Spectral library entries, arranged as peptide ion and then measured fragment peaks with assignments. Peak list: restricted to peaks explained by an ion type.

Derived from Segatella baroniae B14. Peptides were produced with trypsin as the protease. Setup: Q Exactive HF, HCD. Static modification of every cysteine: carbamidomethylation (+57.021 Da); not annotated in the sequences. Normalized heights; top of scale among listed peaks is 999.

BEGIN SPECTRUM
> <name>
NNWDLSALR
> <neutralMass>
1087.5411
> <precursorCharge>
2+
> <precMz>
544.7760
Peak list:
86.10, int 317 = imm L/I
87.06, int 340 = a1
88.04, int 251 = imm D
158.09, int 51 = y1-NH3
159.09, int 464 = imm W
175.12, int 373 = y1
201.10, int 145 = a2
211.08, int 51 = b2-H2O
212.07, int 557 = b2-NH3
229.09, int 634 = b2
271.18, int 79 = y2-NH3
273.13, int 94 = internal NW-CO
288.20, int 91 = y2
301.13, int 38 = internal NW
302.11, int 55 = internal WD
342.21, int 36 = y3-NH3
359.24, int 190 = y3
398.14, int 83 = b3-NH3
415.17, int 97 = b3
422.22, int 101 = y7-NH3++
429.25, int 35 = y4-NH3
446.27, int 590 = y4
513.17, int 75 = b4-NH3
536.26, int 96 = precursor-NH3++
559.36, int 757 = y5
656.37, int 55 = y6-H2O
674.38, int 999 = y6
843.44, int 56 = y7-NH3
860.46, int 551 = y7
957.48, int 40 = y8-NH3
974.51, int 30 = y8
END SPECTRUM
Confidence: 99%